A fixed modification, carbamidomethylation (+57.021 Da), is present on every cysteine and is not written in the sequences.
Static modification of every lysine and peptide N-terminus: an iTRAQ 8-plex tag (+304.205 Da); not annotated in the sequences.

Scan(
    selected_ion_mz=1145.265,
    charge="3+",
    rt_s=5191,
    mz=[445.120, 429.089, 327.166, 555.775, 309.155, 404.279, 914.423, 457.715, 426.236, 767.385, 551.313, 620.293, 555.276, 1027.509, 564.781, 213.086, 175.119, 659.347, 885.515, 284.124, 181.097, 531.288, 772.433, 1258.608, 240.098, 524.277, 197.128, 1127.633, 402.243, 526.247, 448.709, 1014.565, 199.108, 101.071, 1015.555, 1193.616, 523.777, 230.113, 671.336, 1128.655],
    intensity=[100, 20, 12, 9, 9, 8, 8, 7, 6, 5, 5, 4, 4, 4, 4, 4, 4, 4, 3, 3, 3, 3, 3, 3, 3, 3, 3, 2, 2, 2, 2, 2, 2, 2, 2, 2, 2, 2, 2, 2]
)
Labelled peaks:
ion	m/z
y1	175.119
y3	402.243
y4	531.288
y5	659.347
y6	772.433
y7	885.515
y8	1014.565
y9	1127.633
b1	404.279
b2	551.313
b4	767.385
b5	914.423
b6	1027.509
b8-CH4SO	1193.616
imm Q	101.071
y8 isotope	1015.555
y9 isotope	1128.655
Best match: VM(ox)SEM(ox)LTELVPTQVEPADLELLQELNR, probability 99%
Calculated monoisotopic mass: 3432.7675 Da | Cleavages seen: 13 of 26 | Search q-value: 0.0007 | Protein match: Target of myb1 homolog (Chicken), isoform CRA_a (Tom1, A6JY95) | Order not fixed by the main ion series: S3-E4, T7-D18, L25-N26

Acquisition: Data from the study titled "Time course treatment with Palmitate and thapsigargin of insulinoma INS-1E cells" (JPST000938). Sampled organism(s): Rattus rattus. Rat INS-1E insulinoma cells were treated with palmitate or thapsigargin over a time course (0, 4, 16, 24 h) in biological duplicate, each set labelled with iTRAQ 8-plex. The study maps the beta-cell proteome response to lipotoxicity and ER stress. Digestion protease: trypsin. Mass spectrometer LTQ Orbitrap Velos, fragmentation HCD.